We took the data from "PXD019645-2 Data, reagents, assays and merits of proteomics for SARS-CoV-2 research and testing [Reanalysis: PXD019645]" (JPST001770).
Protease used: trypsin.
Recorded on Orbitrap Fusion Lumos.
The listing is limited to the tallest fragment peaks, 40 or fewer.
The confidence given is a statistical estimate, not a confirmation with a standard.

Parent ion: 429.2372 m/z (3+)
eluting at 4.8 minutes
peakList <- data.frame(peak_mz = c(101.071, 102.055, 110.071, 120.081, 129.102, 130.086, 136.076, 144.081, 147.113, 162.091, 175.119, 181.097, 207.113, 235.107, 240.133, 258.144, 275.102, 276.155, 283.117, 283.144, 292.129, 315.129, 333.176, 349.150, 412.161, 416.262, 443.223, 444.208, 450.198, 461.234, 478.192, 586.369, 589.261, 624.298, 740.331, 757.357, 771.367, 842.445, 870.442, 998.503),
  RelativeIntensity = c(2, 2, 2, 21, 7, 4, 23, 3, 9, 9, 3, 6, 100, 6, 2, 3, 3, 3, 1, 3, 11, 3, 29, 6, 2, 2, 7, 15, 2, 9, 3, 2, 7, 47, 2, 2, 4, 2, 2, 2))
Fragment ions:
| m/z | ion |
|---|---|
| 101.071 | immonium Q |
| 102.055 | immonium E |
| 175.119 | y1 |
| 416.262 | y3 |
| 586.369 | y5 |
| 740.331 | b6-NH3 |
| 757.357 | b6 |
| 842.445 | a7 |
| 870.442 | b7 |
| 998.503 | b8 |
Peptide matches:
1. RREEEGLQLR, probability 45%
2. RREEEGIQLR, probability 45%
I/L variants: identical fragment masses.
Observed mass: 1284.690 Da